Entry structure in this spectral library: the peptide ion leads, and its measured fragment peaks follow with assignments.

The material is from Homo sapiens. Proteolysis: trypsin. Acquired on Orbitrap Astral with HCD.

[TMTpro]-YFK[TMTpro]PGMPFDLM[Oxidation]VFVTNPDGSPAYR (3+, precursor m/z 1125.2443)
mass=197.127;height=11,
mass=201.124;height=11 (int. VT),
mass=230.169;height=38,
mass=233.178;height=12,
mass=259.089;height=10,
mass=305.215;height=19 (whole tag),
mass=323.228;height=10,
mass=388.287;height=35,
mass=440.281;height=9 (a(1)),
mass=468.273;height=30 (b(1)),
mass=489.246;height=10 (y(4)-17),
mass=506.271;height=18 (y(4)),
mass=510.328;height=14,
mass=524.323;height=18 (b(3)(2+)),
mass=548.369;height=19,
mass=559.198;height=11,
mass=565.364;height=14,
mass=571.938;height=12,
mass=615.342;height=15 (b(2)),
mass=647.442;height=11,
mass=650.324;height=100 (y(6)),
mass=652.890;height=27,
mass=666.889;height=54 (b(6)(2+)),
mass=667.401;height=14,
mass=712.355;height=10,
mass=718.427;height=18,
mass=745.315;height=15,
mass=764.396;height=9,
mass=788.939;height=17 (b(8)(2+)),
mass=810.461;height=14,
mass=846.462;height=78 (b(9)(2+)),
mass=862.400;height=26 (y(8)),
mass=862.529;height=10,
mass=866.414;height=13,
mass=891.523;height=17,
mass=902.789;height=33,
mass=903.501;height=45,
mass=930.513;height=12,
mass=944.032;height=17,
mass=944.515;height=46,
mass=953.027;height=13,
mass=959.418;height=19 (y(9)-17),
mass=976.440;height=29 (y(9)),
mass=977.019;height=32,
mass=994.027;height=11,
mass=1012.541;height=24,
mass=1016.885;height=15,
mass=1046.649;height=17,
mass=1048.667;height=11,
mass=1077.496;height=16 (y(10)),
mass=1078.485;height=11 (y(19)-17(2+)),
mass=1100.079;height=12,
mass=1109.579;height=9,
mass=1149.618;height=14,
mass=1176.555;height=16 (y(11)),
mass=1177.079;height=14,
mass=1323.641;height=43 (y(12)),
mass=1403.229;height=12,
mass=1422.694;height=20 (y(13)),
mass=1575.854;height=11,
mass=1576.317;height=25,
mass=1618.845;height=17,
mass=1885.923;height=10,
mass=1978.954;height=13
Estimated confidence: secure, 99%

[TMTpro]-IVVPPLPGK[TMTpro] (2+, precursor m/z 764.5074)
mass=120.081;height=14,
mass=136.098;height=7,
mass=163.031;height=9,
mass=175.118;height=13,
mass=179.170;height=15,
mass=185.091;height=8,
mass=186.122;height=12,
mass=224.140;height=7,
mass=229.128;height=12,
mass=243.134;height=18,
mass=281.135;height=12,
mass=295.198;height=7,
mass=305.214;height=20 (whole tag),
mass=307.231;height=11,
mass=319.149;height=23,
mass=357.245;height=35,
mass=380.219;height=20,
mass=390.128;height=10,
mass=390.302;height=45 (a(1)),
mass=404.290;height=10,
mass=406.198;height=23,
mass=406.259;height=29,
mass=418.302;height=86 (b(1)),
mass=421.301;height=12,
mass=450.315;height=10,
mass=456.802;height=9 (y(6)(2+)),
mass=484.219;height=21,
mass=505.272;height=8,
mass=517.366;height=51 (b(2)),
mass=522.300;height=9,
mass=582.368;height=16,
mass=583.352;height=27,
mass=588.442;height=17 (a(3)),
mass=596.370;height=10,
mass=596.681;height=45,
mass=598.368;height=11,
mass=604.301;height=11,
mass=605.399;height=91 (y(3)),
mass=615.358;height=9,
mass=616.432;height=70 (b(3)),
mass=704.318;height=13,
mass=713.484;height=7 (b(4)),
mass=718.482;height=25 (y(4)),
mass=750.460;height=8,
mass=753.446;height=10,
mass=756.883;height=14,
mass=775.420;height=20,
mass=781.452;height=13,
mass=800.471;height=15,
mass=800.530;height=10,
mass=815.534;height=30 (y(5)),
mass=881.400;height=10,
mass=906.377;height=10,
mass=912.581;height=100 (y(6)),
mass=923.632;height=14 (b(6)),
mass=932.385;height=26,
mass=1006.521;height=16,
mass=1013.533;height=88,
mass=1066.477;height=21,
mass=1076.906;height=56,
mass=1123.680;height=7,
mass=1193.623;height=12,
mass=1242.611;height=16,
mass=1304.702;height=10
Estimated confidence: secure, 99%

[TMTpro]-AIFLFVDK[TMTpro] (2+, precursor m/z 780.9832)
mass=110.071;height=15,
mass=120.081;height=8 (immonium F),
mass=173.151;height=6,
mass=179.171;height=8,
mass=186.126;height=7,
mass=200.138;height=6,
mass=215.139;height=6,
mass=230.171;height=21,
mass=233.180;height=8,
mass=234.168;height=8,
mass=305.213;height=37 (whole tag),
mass=332.195;height=6,
mass=348.255;height=17 (a(1)),
mass=355.195;height=5,
mass=357.209;height=7,
mass=374.245;height=8 (int. IFL),
mass=376.252;height=100 (b(1)),
mass=388.291;height=27,
mass=408.225;height=7 (int. FLF),
mass=422.190;height=6,
mass=425.177;height=5,
mass=435.723;height=6,
mass=451.318;height=38 (y(1)),
mass=461.341;height=7 (a(2)),
mass=489.334;height=27 (b(2)),
mass=507.293;height=6 (int. FLFV),
mass=562.662;height=8,
mass=566.349;height=26 (y(2)),
mass=581.349;height=6,
mass=582.365;height=6,
mass=593.334;height=6,
mass=602.355;height=7,
mass=608.408;height=25 (a(3)),
mass=636.406;height=72 (b(3)),
mass=656.855;height=7,
mass=665.410;height=26 (y(3)),
mass=678.408;height=7,
mass=742.472;height=5,
mass=749.487;height=46 (b(4)),
mass=751.081;height=13,
mass=758.465;height=8,
mass=772.982;height=8,
mass=812.479;height=37 (y(4)),
mass=829.235;height=7,
mass=839.317;height=6,
mass=852.937;height=14,
mass=885.491;height=13,
mass=896.557;height=15 (b(5)),
mass=899.492;height=9,
mass=925.565;height=29 (y(5)),
mass=983.150;height=21,
mass=995.626;height=26 (b(6)),
mass=1046.783;height=18,
mass=1072.634;height=12 (y(6)),
mass=1136.596;height=11,
mass=1160.350;height=11,
mass=1178.485;height=6,
mass=1185.721;height=9 (y(7)),
mass=1256.763;height=7,
mass=1399.854;height=26,
mass=1400.834;height=16,
mass=1403.834;height=6,
mass=1405.839;height=8,
mass=1406.834;height=8
Estimated confidence: secure, 99%

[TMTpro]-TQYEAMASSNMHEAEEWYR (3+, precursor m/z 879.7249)
mass=110.071;height=74 (immonium H),
mass=136.075;height=53 (immonium Y),
mass=156.066;height=7,
mass=158.093;height=11 (y(1)-17),
mass=159.090;height=23 (immonium W),
mass=175.090;height=7 (int. AM-28),
mass=175.118;height=37 (y(1)),
mass=201.087;height=6 (int. EA),
mass=202.084;height=8,
mass=203.084;height=15 (int. AM),
mass=206.091;height=7,
mass=241.111;height=8 (int. MH-28),
mass=267.109;height=13 (int. HE),
mass=269.106;height=11 (int. MH),
mass=293.111;height=15 (int. YE),
mass=321.154;height=12 (y(2)-17),
mass=338.181;height=22 (y(2)),
mass=349.195;height=11,
mass=388.253;height=7,
mass=391.215;height=7,
mass=405.201;height=7,
mass=406.260;height=24 (b(1)),
mass=413.717;height=42,
mass=449.233;height=21,
mass=490.212;height=7,
mass=507.232;height=6 (y(3)-17),
mass=512.190;height=9 (int. NMHE),
mass=524.261;height=31 (y(3)),
mass=533.314;height=10,
mass=534.320;height=60 (b(2)),
mass=542.231;height=12,
mass=552.236;height=8,
mass=560.250;height=17 (y(8)(2+)),
mass=560.743;height=12,
mass=653.301;height=31 (y(4)),
mass=669.387;height=8 (a(3)),
mass=696.388;height=10,
mass=697.383;height=42 (b(3)),
mass=727.276;height=8,
mass=798.429;height=9 (a(4)),
mass=825.432;height=7,
mass=826.430;height=57 (b(4)),
mass=853.382;height=54 (y(6)),
mass=863.422;height=9,
mass=869.462;height=9 (a(5)),
mass=875.056;height=9,
mass=896.461;height=10,
mass=897.462;height=100 (b(5)),
mass=964.416;height=16 (y(7)-18),
mass=982.420;height=52 (y(7)),
mass=1028.500;height=18 (b(6)),
mass=1099.536;height=13 (b(7)),
mass=1119.481;height=50 (y(8)),
mass=1186.574;height=11 (b(8)),
mass=1239.655;height=7,
mass=1250.532;height=16 (y(9)),
mass=1364.562;height=16 (y(10)),
mass=1451.597;height=12 (y(11)),
mass=1452.585;height=12,
mass=1538.643;height=19 (y(12)),
mass=1539.628;height=23,
mass=1609.661;height=13 (y(13)),
mass=1610.687;height=8,
mass=1740.720;height=10 (y(14))
Estimated confidence: secure, 99%

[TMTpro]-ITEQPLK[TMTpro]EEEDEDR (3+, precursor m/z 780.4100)
mass=110.071;height=13,
mass=112.087;height=9 (immonium R-17),
mass=116.070;height=12,
mass=158.092;height=9 (y(1)-17),
mass=175.119;height=100 (y(1)),
mass=230.171;height=24,
mass=232.176;height=30,
mass=240.098;height=10,
mass=258.166;height=10,
mass=282.182;height=8,
mass=290.146;height=27 (y(2)),
mass=305.213;height=37 (whole tag),
mass=323.224;height=8,
mass=338.191;height=8,
mass=390.301;height=17 (a(1)),
mass=418.297;height=76 (b(1)),
mass=419.188;height=61 (y(3)),
mass=451.323;height=9,
mass=460.242;height=11,
mass=461.301;height=14,
mass=519.344;height=31 (b(2)),
mass=590.349;height=8,
mass=596.310;height=17,
mass=631.445;height=8,
mass=633.372;height=8,
mass=643.824;height=9,
mass=648.392;height=21 (b(3)),
mass=676.804;height=8,
mass=687.944;height=8,
mass=691.816;height=10,
mass=709.938;height=15 (b(7)(2+)),
mass=773.487;height=11,
mass=775.068;height=15,
mass=776.308;height=15,
mass=777.447;height=21,
mass=782.399;height=13 (y(10)(2+)),
mass=782.903;height=14 (y(10)(2+) M+1),
mass=792.302;height=14 (y(6)),
mass=828.457;height=8,
mass=897.893;height=27,
mass=921.343;height=13 (y(7)),
mass=934.966;height=16,
mass=988.006;height=9,
mass=1000.273;height=8,
mass=1009.496;height=12,
mass=1043.422;height=8,
mass=1055.460;height=8,
mass=1071.059;height=8,
mass=1074.551;height=9 (b(13)-17(2+)),
mass=1077.031;height=9,
mass=1082.551;height=9,
mass=1083.534;height=9,
mass=1090.041;height=47,
mass=1092.552;height=35,
mass=1105.543;height=10,
mass=1246.556;height=9,
mass=1353.645;height=9 (y(8)),
mass=1401.696;height=8,
mass=1402.723;height=10,
mass=1410.656;height=15,
mass=1564.789;height=8,
mass=1878.916;height=15,
mass=1954.953;height=13,
mass=1987.867;height=8
Estimated confidence: secure, 99%